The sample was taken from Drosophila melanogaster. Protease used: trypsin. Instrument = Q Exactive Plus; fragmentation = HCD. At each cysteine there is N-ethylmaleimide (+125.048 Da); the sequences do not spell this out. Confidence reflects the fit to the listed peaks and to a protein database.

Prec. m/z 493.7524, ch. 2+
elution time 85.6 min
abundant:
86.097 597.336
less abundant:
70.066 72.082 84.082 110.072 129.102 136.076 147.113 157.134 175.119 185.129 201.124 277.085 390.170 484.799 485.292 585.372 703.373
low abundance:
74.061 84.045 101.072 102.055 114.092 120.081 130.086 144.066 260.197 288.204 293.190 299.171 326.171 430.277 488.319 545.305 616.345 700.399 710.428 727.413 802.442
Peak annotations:
| m/z | ion |
|---|---|
| 175.12 | y1 +R |
| 597.34 | y5 |
| 299.17 | y5 2+ |
| 277.09 | b2 +M(+15.99)E |
| 390.17 | b3 +L |
| 326.17 | b3-CH4SO |
| 70.07 | imm(P) |
| 84.05 | imm(E-H2O) |
| 86.10 | imm(L/I) |
| 102.06 | imm(E) |
Assignment: M(+15.99)ELPPLDR
Conf.: 90%
Modifications: oxidation on M1
Chemical formula: C42H71N11O14S
Theoretical neutral mass: 985.4903 Da
Matched intensity: 36%
Observed mass: 985.490 Da